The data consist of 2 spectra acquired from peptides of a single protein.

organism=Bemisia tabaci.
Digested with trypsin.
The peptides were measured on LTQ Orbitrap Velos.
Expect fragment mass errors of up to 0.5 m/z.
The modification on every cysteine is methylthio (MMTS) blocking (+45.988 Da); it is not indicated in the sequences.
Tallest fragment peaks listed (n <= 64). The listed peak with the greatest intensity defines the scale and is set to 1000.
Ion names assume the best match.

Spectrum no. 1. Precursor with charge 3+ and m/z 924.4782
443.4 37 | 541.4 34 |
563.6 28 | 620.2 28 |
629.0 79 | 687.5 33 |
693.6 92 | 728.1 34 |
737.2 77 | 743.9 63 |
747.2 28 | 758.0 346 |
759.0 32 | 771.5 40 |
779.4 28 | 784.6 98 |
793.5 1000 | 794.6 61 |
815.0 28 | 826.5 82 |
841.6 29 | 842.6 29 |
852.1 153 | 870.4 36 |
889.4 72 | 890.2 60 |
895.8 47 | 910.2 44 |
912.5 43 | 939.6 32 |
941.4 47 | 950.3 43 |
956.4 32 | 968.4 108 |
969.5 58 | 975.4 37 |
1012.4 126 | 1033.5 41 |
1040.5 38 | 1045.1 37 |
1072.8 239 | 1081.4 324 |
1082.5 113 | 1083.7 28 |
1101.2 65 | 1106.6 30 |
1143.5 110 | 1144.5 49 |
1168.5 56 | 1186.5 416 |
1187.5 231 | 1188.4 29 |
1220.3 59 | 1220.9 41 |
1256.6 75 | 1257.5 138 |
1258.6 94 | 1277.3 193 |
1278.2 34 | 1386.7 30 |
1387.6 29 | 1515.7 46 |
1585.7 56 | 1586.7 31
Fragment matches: {"y11": 1186.5, "y12": 1257.5, "y13": 1386.7, "y14": 1515.7, "b7": 826.5, "b8": 941.4, "b9": 1012.4, "b10": 1143.5, "b11": 1256.6, "b12^2": 693.6, "b13^2": 758.0, "b14": 1585.7, "b14^2": 793.5, "b16^2": 870.4, "b18^2": 975.4, "b23^2": 1277.3, "y11-18": 1168.5, "b14-18^2 or b14-17^2": 784.6, "b10 M+1": 1144.5, "y11 M+1": 1187.5, "y12 M+1": 1258.6, "y13 M+1": 1387.6, "b14 M+1": 1586.7}
First choice: LVNEKELDAMLEEAPGPINFTQLLS
Reliability: 99%

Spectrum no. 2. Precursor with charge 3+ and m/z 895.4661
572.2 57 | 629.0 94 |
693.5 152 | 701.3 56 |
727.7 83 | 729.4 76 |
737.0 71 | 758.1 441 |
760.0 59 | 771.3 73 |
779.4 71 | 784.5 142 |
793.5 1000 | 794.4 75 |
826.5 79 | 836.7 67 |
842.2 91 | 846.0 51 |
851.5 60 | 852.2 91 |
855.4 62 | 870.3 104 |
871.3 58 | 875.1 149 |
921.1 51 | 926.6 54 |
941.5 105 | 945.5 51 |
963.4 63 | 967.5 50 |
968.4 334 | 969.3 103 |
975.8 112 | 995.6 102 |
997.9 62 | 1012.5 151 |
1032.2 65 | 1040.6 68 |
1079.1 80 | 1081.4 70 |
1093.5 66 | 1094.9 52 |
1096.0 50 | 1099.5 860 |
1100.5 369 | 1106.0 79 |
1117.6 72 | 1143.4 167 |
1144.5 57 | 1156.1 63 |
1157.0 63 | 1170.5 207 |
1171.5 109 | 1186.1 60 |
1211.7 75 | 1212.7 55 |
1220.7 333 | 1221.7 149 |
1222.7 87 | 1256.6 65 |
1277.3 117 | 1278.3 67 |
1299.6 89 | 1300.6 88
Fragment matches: {"y8": 945.5, "y10": 1099.5, "y11": 1170.5, "y12": 1299.6, "b7": 826.5, "b8": 941.5, "b9": 1012.5, "b10": 1143.4, "b11": 1256.6, "b11^2": 629.0, "b12^2": 693.5, "b13^2": 758.1, "b14^2": 793.5, "b15^2": 842.2, "b16^2": 870.3, "b18^2": 975.8, "b22^2": 1220.7, "b14-18^2": 784.5, "b23^2 or y23-18^2": 1277.3, "y10 M+1": 1100.5, "b10 M+1": 1144.5, "y11 M+1": 1171.5, "y12 M+1": 1300.6}
First choice: LVNEKELDAMLEEAPGPINFTQLL
Reliability: 99%

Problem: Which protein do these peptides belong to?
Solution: EF-hand domain-containing protein (BEMITA_LOCUS13021, A0A9P0FA61).

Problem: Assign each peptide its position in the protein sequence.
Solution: LVNEKELDAMLEEAPGPINFTQLL (97-120), LVNEKELDAMLEEAPGPINFTQLLS (97-121).

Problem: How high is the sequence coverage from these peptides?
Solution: The protein has 202 residues and they cover 25 of them (12%).